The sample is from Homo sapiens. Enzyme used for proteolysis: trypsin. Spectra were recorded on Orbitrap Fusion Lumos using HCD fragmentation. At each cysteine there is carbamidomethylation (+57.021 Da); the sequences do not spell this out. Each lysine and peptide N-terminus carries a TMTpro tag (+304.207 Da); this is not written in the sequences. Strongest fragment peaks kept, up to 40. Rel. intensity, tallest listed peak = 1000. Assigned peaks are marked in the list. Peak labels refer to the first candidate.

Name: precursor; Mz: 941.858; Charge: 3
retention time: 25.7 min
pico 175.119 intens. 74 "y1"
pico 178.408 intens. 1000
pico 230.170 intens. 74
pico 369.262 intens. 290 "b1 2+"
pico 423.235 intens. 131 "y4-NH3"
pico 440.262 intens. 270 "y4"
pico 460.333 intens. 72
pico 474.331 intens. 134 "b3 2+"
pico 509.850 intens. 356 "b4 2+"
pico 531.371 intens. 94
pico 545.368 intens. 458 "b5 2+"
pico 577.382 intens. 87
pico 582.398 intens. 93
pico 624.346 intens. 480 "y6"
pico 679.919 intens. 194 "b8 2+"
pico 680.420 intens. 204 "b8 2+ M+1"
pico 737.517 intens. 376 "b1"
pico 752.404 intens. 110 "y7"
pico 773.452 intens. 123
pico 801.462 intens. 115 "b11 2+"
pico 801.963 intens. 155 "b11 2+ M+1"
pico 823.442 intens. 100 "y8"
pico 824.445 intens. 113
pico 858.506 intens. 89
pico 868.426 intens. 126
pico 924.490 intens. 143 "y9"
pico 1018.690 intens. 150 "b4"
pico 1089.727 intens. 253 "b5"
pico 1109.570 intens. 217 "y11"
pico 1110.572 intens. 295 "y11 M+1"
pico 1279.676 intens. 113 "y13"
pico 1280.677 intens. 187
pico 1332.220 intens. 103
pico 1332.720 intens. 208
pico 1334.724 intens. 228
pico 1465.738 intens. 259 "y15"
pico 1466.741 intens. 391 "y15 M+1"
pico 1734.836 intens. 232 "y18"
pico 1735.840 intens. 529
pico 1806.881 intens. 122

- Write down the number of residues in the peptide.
  A total of 23 residues.

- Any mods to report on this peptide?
  No, nothing to report.

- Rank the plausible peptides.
  KPLAAPGDGEGLGQTAQPSPPAR
How sure: 99%

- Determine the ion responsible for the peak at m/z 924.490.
  m/z 924.490, ion y9, the last 9 residues (TAQPSPPAR), charge 1+.

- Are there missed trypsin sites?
  No.

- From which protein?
  Centrosomal protein of 170 kDa protein B (CEP170B, Q9Y4F5), residues 811 to 833.